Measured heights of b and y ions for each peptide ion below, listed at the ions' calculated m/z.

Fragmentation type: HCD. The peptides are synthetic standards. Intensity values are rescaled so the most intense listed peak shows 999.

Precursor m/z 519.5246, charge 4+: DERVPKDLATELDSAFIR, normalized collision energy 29
```
175.119 130 y1
218.139 80 y3²⁺
245.077 10 b2
253.658 40 y4²⁺
288.203 230 y2
297.174 60 y5²⁺
354.687 10 y6²⁺
401.178 60 b3
411.229 10 y7²⁺
420.714 50 b7²⁺
435.271 999 y3
477.256 90 b8²⁺
500.246 290 b4
506.309 440 y4
512.775 160 b9²⁺
526.275 20 y9²⁺
561.793 20 y10²⁺
563.299 120 b10²⁺
593.341 689 y5
597.299 70 b5
627.820 789 b11²⁺
675.849 70 y12²⁺
684.362 190 b12²⁺
708.367 779 y6
725.394 60 b6
741.875 370 b13²⁺
785.391 60 b14²⁺
821.452 110 y7
840.421 80 b7
953.505 40 b8
1024.542 40 b9
```

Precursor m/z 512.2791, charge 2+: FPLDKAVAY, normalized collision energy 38
```
182.081 999 y1
245.128 200 b2
253.118 420 y2
358.213 70 b3
423.224 20 y4
438.745 270 y8²⁺
473.239 70 b4
551.319 80 y5
601.334 60 b5
666.346 230 y6
672.372 130 b6
771.440 40 b7
779.430 190 y7
842.477 10 b8
876.483 50 y8
```

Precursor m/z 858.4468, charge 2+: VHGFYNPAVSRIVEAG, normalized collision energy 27
```
237.135 949 b2
294.156 300 b3
441.224 220 b4
604.288 190 b5
614.815 40 b11²⁺
644.373 20 y6
671.357 100 b12²⁺
718.331 330 b6
720.891 200 b13²⁺
731.405 180 y7
740.383 30 y14²⁺
785.412 280 b14²⁺
808.913 769 y15²⁺
815.383 20 b7
820.931 220 b15²⁺
830.473 70 y8
886.421 30 b8
901.510 70 y9
985.489 80 b9
998.563 689 y10
1112.606 350 y11
1275.669 410 y12
1341.706 20 b12
1422.738 160 y13
1440.775 20 b13
1479.759 999 y14
```

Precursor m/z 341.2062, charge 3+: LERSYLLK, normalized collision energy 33
```
147.113 689 y1
243.134 20 b2
260.197 280 y2
373.281 50 y3
390.242 30 y6²⁺
399.235 60 b3
454.764 150 y7²⁺
486.267 70 b4
649.330 999 b5
762.414 230 b6
```

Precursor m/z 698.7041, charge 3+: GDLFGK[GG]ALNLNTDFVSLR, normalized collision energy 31
```
173.056 100 b2
175.119 150 y1
286.140 799 b3
288.203 70 y2
375.235 539 y3
433.208 90 b4
474.303 400 y4
476.248 20 y8²⁺
515.769 30 b9²⁺
532.790 20 y9²⁺
621.372 729 y5
629.333 30 b11²⁺
732.367 200 b6
736.399 719 y6
802.941 110 y13²⁺
803.405 180 b7
831.452 450 y14²⁺
837.446 909 y7
904.986 340 y15²⁺
916.489 160 b8
951.489 999 y8
1030.532 200 b9
1064.573 250 y9
1143.616 80 b10
1178.616 330 y10
1291.700 120 y11
1362.738 150 y12
```

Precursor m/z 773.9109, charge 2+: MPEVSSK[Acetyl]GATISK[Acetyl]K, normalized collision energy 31
```
147.113 120 y1
229.101 190 b2
317.218 300 y2
358.143 889 b3
404.250 609 y3
457.212 220 b4
458.777 30 y8²⁺
502.293 20 y9²⁺
517.334 170 y4
544.244 90 b5
595.343 30 y11²⁺
618.382 230 y5
631.276 20 b6
689.419 120 y6
708.391 529 y13²⁺
746.441 629 y7
801.381 30 b7
858.403 20 b8
916.546 230 y8
929.440 40 b9
1003.578 360 y9
1090.610 999 y10
1143.571 20 b11
1189.679 380 y11
1318.721 210 y12
1415.774 90 y13
```

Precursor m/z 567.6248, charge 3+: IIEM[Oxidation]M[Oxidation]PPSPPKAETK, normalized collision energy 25
```
147.113 20 y1
227.175 250 b2
248.160 100 y2
356.218 30 b3
385.724 70 y7²⁺
477.766 30 y9²⁺
503.253 20 b4
526.293 250 y10²⁺
599.810 130 y11²⁺
650.289 40 b5
673.328 170 y12²⁺
673.388 30 y6
727.357 30 b13²⁺
737.849 999 y13²⁺
770.441 100 y7
794.391 220 y14²⁺
857.473 10 y8
931.426 20 b8
954.525 30 y9
1051.578 120 y10
1198.614 10 y11
```

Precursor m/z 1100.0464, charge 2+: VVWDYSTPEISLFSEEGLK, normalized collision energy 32
```
147.113 40 y1
199.144 270 b2
317.218 70 y3
385.223 40 b3
446.261 80 y4
500.250 190 b4
575.304 80 y5
662.336 230 y6
663.314 130 b5
674.853 30 y12²⁺
750.346 40 b6
809.404 200 y7
922.488 100 y8
1009.520 290 y9
1122.604 110 y10
1251.647 40 y11
1348.699 999 y12
1449.747 200 y13
1536.779 250 y14
1537.757 170 b13
1699.843 80 y15
1814.870 50 y16
```

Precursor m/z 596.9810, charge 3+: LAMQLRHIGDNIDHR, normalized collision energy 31
```
175.119 170 y1
185.128 170 b2
312.178 999 y2
385.183 20 y6²⁺
413.694 20 y7²⁺
425.739 120 b7²⁺
427.205 30 y3
470.236 80 y8²⁺
482.281 60 b8²⁺
510.792 20 b9²⁺
538.765 30 y9²⁺
568.306 180 b10²⁺
616.816 110 y10²⁺
625.327 110 b11²⁺
654.332 160 y5
673.358 150 y11²⁺
713.413 70 b6
737.387 250 y12²⁺
739.383 569 b13²⁺
769.359 50 y6
802.907 689 y13²⁺
807.912 50 b14²⁺
826.380 250 y7
838.426 440 y14²⁺
850.472 220 b7
939.464 50 y8
963.556 20 b8
```

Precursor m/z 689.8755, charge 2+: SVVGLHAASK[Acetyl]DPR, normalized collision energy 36
```
175.119 100 y1
187.108 60 b2
272.172 999 y2
286.176 10 b3
343.198 50 b4
456.282 10 b5
462.238 30 y8²⁺
593.341 70 b6
644.336 20 y5
646.359 10 y12²⁺
664.378 50 b7
715.373 60 y6
735.415 40 b8
786.410 100 y7
923.469 90 y8
1093.575 40 y10
1107.579 100 b11
1192.643 20 y11
```